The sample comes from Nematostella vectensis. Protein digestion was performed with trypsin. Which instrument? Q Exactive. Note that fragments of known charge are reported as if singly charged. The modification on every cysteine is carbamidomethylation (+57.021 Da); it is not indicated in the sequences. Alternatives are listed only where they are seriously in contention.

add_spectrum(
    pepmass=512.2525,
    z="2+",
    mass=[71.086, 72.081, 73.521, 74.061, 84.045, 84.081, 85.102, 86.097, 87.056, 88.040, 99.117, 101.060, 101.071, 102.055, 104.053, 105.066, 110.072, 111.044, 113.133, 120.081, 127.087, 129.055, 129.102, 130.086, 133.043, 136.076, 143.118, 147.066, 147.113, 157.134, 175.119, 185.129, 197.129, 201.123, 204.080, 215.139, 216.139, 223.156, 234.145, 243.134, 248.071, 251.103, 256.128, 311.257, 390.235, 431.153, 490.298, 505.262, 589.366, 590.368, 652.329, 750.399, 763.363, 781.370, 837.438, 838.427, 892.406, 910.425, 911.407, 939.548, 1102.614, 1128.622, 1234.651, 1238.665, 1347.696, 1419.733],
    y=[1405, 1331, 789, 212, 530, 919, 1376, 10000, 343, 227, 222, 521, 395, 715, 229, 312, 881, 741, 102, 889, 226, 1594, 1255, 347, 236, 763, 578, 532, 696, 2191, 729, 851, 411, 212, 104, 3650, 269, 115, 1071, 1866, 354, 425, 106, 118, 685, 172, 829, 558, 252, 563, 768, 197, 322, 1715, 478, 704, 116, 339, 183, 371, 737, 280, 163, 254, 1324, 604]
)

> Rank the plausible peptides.
LEEFDGVSK
Match confidence: confident

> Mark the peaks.
86.097 -> L/I immonium, 215.139 -> a2, 243.134 -> b2, 781.370 -> y7, 72.081 -> V immonium, 129.102 -> y1-H2O, 234.145 -> y2, 84.081 -> K-NH3 immonium, 120.081 -> F immonium, 652.329 -> y6, 102.055 -> E immonium, 147.113 -> y1, 390.235 -> y4, 505.262 -> y5, 84.045 -> E-H2O immonium, 130.086 -> y1-NH3, 763.363 -> y7-H2O, 88.040 -> D immonium, 892.406 -> y8-H2O

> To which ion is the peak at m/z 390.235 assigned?
The ion observed at m/z 390.235 is y4. It represents the last 4 residues (GVSK), charge 1+.

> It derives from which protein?
Hydroxymethylglutaryl-CoA synthase (NEMVEDRAFT_v1g120697, A7SJQ1), residues 35 to 43.

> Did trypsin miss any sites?
The peptide contains none.

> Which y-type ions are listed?
y1, y2, y4, y5, y6 and y7.